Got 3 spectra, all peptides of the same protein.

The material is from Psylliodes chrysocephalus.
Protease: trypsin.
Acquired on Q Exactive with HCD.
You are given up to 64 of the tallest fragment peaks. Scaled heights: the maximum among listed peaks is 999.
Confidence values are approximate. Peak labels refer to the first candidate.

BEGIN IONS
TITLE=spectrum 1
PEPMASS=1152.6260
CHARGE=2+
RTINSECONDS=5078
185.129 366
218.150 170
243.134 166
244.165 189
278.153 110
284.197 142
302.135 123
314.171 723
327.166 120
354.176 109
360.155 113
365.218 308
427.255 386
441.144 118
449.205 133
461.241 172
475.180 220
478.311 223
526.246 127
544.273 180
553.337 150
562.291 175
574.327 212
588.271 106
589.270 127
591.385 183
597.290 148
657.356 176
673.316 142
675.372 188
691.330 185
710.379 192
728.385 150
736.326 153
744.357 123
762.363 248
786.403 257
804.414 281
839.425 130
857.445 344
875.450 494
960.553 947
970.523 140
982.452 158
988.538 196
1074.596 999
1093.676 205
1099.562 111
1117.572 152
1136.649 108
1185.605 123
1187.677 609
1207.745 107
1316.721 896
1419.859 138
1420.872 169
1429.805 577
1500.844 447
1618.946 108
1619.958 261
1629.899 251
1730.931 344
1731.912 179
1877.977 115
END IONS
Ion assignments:
218.150 y2 +AK
365.218 y3 +F
591.385 y5 +LL
960.553 y9
1074.596 y10 +N
1187.677 y11 +I
1316.721 y12 +E
1429.805 y13 +I
1500.844 y14 +A
1629.899 y15 +E
1730.931 y16 +T
185.129 b2 +AI
314.171 b3 +E
427.255 b4 +L
574.327 b5 +F
675.372 b6 +T
804.414 b7 +E
875.450 b8 +A
988.538 b9 +I
1117.572 b10 +E
657.356 b6-18
786.403 b7-18
857.445 b8-18
970.523 b9-18
1099.562 b10-18
243.134 internal IE
302.135 internal TEA
449.205 internal FTEA
Interpretation: AIELFTEAIEINPNSALLFAK
How sure: 99%

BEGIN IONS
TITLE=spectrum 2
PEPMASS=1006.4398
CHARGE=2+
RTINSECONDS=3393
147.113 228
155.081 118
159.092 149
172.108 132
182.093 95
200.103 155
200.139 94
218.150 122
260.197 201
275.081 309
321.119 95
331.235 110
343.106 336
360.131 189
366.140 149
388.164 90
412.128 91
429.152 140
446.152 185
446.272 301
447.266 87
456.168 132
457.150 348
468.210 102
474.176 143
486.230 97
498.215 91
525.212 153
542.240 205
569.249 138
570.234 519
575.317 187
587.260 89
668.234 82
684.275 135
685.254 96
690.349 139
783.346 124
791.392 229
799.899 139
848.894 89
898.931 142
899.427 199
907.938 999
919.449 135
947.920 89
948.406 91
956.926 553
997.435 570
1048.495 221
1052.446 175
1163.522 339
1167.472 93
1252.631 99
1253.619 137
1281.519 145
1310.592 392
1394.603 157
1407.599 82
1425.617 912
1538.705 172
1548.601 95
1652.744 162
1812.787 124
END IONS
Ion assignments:
147.113 y1 +K
260.197 y2 +L
446.272 y3 +W
575.317 y4 +E
690.349 y5 +D
791.392 y6 +T
919.449 y7 +Q
1048.495 y8 +E
1163.522 y9 +D
1310.592 y10 +F
1425.617 y11 +D
1538.705 y12 +I
1652.744 y13 +N
1812.787 y14 +C[+57.0215]
200.103 b2 +QA
360.131 b3 +C[+57.0215]
474.176 b4 +N
587.260 b5 +I
1407.599 y11-18
182.093 b2-18
343.106 b3-17
456.168 b4-18
457.150 b4-17
569.249 b5-18
570.234 b5-17
684.275 b6-18
685.254 b6-17
1548.601 b13-18
172.108 a2
997.435 parent-18(2+)
275.081 internal C[+57.0215]N
388.164 internal C[+57.0215]NI
159.092 Imm-W
Interpretation: QAC[+57.0215]NIDFDEQTDEWLK
How sure: 99%

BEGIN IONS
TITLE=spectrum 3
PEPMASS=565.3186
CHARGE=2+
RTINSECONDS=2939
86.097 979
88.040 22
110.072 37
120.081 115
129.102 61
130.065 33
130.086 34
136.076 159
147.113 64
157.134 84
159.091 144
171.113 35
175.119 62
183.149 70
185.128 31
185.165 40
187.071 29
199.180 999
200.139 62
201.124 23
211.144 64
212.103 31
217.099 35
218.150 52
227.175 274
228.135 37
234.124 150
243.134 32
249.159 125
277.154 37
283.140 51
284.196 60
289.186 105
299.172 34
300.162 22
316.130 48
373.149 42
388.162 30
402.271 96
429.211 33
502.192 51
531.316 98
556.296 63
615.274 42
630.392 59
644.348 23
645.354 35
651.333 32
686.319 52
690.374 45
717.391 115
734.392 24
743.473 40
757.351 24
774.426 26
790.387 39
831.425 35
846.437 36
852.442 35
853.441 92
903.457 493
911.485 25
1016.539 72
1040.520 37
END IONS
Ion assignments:
147.113 y1 +K
218.150 y2 +A
289.186 y3 +A
402.271 y4 +L
531.316 y5 +E
717.391 y6 +W
846.437 y7 +E
903.457 y8 +G
1016.539 y9 +L
227.175 b2 +LL
284.196 b3 +G
129.102 y1-18
130.086 y1-17
200.139 y2-18
201.124 y2-17
199.180 a2
157.134 internal LA-28
171.113 internal LG
185.128 internal LA
187.071 internal GE
243.134 internal EL
316.130 internal EW
373.149 internal GEW
429.211 internal WEL
502.192 internal GEWE
86.097 Imm-L/I
159.091 Imm-W
Interpretation: LLGEWELAAK
How sure: 99%

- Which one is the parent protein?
  STI1 domain-containing protein (PSYICH_LOCUS5181, A0A9P0CQ41).

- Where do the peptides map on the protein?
  AIELFTEAIEINPNSALLFAK (425-445), LLGEWELAAK (486-495), QACNIDFDEQTDEWLK (499-514).

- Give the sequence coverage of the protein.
  They cover 7% of the protein, 47 of its 675 residues.